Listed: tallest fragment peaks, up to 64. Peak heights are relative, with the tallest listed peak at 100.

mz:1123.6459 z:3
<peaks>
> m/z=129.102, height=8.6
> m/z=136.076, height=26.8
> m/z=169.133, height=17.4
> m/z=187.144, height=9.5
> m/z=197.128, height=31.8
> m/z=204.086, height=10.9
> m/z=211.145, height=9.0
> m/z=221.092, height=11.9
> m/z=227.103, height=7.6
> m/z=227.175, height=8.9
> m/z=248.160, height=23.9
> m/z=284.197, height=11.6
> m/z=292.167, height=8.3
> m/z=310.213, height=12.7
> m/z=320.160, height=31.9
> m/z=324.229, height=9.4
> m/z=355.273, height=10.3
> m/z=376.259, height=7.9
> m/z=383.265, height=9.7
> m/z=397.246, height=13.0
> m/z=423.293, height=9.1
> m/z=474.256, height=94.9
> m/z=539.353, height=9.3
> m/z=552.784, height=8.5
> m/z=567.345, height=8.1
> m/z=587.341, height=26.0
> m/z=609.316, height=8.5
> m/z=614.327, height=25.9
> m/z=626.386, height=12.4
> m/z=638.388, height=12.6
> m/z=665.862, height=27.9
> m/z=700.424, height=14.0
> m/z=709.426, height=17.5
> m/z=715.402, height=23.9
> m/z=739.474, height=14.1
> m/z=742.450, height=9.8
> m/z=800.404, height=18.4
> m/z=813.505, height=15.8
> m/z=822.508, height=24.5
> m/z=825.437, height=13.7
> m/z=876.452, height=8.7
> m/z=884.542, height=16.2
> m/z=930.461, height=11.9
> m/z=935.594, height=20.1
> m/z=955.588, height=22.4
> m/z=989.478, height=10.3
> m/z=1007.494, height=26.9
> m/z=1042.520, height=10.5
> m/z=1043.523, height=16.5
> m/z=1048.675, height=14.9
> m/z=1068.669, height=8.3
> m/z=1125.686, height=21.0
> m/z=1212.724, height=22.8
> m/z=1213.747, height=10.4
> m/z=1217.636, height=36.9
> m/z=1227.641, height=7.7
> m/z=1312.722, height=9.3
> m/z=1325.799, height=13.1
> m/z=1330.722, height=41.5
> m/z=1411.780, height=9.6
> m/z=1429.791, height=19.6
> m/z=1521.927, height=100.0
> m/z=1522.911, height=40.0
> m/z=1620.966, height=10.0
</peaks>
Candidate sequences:
* LLGVYGSWMPLLVYGVVPVLSGLAALLLPETK (prob. 0.99)
Monoisotopic mass: 3367.9233 Da
Intensity explained: 66%
Order taken from the database: Y5-W8, P10-L11, Y14-V17, P18-V19, P29-E30, T31-K32
What each peak is:
y15	1521.927
y4	474.256
b12	1330.722
b11	1217.636
int GVY	320.160
int VP	197.128
b9	1007.494
Imm-Y	136.076
y5	587.341
y2	248.160
y12	1212.724
y9	955.588
y11	1125.686
b13	1429.791
int VP-CO	169.133
y8	884.542
y7	813.505
y6	700.424
y13	1325.799
int PVLS	397.246
int PVL	310.213
int YG	221.092
b3	284.197
a4	355.273
b9-H2O	989.478
b4	383.265
b13-H2O	1411.780
int PLL	324.229
b12-H2O	1312.722
int PLLV	423.293
int PL	211.145
b2	227.175
b8	876.452
y1-H2O	129.102
y10	1068.669
int PVLSGL	567.345
int PE	227.103

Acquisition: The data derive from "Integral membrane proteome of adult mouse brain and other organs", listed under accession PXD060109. The sample under study is from Mus musculus. Experimental condition: genotype: wild type; material: kidney; extract: integral membrane fraction (carbonate-extracted); time: adult. Proteins were subjected to digestion with trypsin.